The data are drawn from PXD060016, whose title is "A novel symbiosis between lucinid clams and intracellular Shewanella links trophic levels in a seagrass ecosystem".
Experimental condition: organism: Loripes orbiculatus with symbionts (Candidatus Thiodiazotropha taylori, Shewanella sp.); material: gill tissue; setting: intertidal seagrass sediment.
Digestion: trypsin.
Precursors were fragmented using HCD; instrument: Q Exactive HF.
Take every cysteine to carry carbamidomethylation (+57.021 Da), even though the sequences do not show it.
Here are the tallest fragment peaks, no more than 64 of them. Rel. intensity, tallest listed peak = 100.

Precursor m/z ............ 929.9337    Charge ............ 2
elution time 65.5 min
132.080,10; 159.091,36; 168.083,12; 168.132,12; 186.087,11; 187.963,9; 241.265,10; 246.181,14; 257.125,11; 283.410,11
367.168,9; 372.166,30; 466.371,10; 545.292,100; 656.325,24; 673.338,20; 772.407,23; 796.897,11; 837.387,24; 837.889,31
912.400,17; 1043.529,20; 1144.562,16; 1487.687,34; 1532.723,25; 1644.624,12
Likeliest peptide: NAWDNNTGDVVQPSDVK [near certain]
Elemental formula: C78H119N23O30
Protein match: cytochrome-c oxidase (coxB, A0A9E4KCF1)
Residues: 365-381
Labelled peaks: y5 545.292, imm W 159.091, y14 1487.687, y15++ M+1 837.889, b3 372.166, y6-NH3 656.325, y15++ 837.387, y7 772.407, y6 673.338, y10 1043.529, y11 1144.562, y2 246.181, b2 186.087